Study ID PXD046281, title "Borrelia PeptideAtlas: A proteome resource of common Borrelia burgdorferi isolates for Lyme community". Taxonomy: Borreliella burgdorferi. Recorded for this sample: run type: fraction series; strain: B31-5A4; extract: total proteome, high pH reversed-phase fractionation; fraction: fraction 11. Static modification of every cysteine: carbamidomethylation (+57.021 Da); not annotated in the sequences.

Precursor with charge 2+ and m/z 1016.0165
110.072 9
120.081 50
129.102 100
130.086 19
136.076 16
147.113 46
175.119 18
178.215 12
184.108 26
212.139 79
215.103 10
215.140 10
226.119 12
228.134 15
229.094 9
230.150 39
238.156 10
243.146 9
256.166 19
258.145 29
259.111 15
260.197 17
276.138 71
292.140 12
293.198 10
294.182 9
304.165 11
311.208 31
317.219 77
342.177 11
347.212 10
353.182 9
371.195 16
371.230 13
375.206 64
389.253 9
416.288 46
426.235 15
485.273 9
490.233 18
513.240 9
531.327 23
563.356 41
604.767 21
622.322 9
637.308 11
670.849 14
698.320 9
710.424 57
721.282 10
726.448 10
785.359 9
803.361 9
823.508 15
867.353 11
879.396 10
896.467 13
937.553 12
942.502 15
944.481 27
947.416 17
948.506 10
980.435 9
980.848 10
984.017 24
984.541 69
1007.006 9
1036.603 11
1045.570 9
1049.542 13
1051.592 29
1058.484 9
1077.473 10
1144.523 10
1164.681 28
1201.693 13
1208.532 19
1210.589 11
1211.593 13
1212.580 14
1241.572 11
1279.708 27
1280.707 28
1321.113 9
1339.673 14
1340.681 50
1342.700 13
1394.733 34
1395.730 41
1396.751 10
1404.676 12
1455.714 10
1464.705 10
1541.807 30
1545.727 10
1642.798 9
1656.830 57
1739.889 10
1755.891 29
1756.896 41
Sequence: M[Oxidation]KVDFDDLNNIFFVGIK (confidence 0.99)
Mods: oxidation on M1
Precursor error: +0.1 ppm
Bonds covered: 16 of 16
Measured neutral mass: 2030.018 Da
Peak annotations: y1 147.113 | y2 260.197 | y3 317.219 | y4 416.288 | y5 563.356 | y6 710.424 | y7 823.508 | y8 937.553 | y9 1051.592 | y10 1164.681 | y11 1279.708 | y12 1394.733 | y13 1541.807 | y14 1656.830 | y15 1755.891 | y16^2 942.502 | b2 276.138 | b3 375.206 | b4 490.233 | b5 637.308 | b7 867.353 | b8 980.435 | b10 1208.532 | b10^2 604.767 | y1-18 129.102 | y1-17 130.086 | b2-64 212.139 | b2-17 259.111 | b3-64 311.208 | b4-64 426.235 | b7-64 803.361 | b10-64 1144.523 | b12-64 1404.676 | a3 347.212 | parent-64^2 984.017 | parent-18^2 1007.006 | VD internal 215.103 | LN internal 228.134 | NN internal 229.094 | FVG internal 304.165 | LNN internal 342.177 | imm. F 120.081 | y11 13C 1280.707 | y12 13C 1395.730 | y12 13C2 1396.751 | y15 13C 1756.896